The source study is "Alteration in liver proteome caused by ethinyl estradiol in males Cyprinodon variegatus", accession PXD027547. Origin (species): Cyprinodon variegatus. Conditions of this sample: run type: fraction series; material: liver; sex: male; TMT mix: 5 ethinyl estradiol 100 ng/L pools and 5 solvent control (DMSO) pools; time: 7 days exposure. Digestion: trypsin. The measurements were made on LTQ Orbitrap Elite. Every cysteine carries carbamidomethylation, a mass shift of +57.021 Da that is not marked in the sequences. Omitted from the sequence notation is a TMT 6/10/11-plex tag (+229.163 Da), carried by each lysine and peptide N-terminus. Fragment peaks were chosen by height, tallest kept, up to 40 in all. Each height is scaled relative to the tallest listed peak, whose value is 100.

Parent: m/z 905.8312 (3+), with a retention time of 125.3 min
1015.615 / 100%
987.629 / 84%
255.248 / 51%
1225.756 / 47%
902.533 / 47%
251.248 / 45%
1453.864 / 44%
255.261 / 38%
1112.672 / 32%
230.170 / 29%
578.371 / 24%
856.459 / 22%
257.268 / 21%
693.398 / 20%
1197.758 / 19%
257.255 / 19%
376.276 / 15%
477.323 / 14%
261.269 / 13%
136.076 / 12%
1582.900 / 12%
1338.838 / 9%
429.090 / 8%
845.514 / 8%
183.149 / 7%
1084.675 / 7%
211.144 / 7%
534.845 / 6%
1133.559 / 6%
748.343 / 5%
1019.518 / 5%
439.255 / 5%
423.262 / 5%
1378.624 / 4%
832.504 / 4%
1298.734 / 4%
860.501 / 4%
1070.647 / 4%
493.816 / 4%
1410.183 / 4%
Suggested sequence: EKEGLPLIDENYYDTTK
ID confidence: 0.99
Molecular formula: C114[13C]12H198N23[15N]3O39; Theoretical neutral mass: 2714.4623 Da; Error: +3.5 ppm; Bonds covered: 14 of 16; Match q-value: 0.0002
Peak assignments: {"376.276": "y1", "477.323": "y2", "578.371": "y3", "693.398": "y4", "856.459": "y5", "1019.518": "y6", "1133.559": "y7", "845.514": "b3", "423.262": "b3^2", "902.533": "b4", "1015.615": "b5", "1112.672": "b6", "1225.756": "b7", "1338.838": "b8", "1453.864": "b9", "1582.900": "b10", "987.629": "a5", "1084.675": "a6", "1197.758": "a7", "183.149": "int. LP-28", "211.144": "int. LP", "439.255": "int. PLID", "136.076": "immonium Y", "230.170": "tag ion"}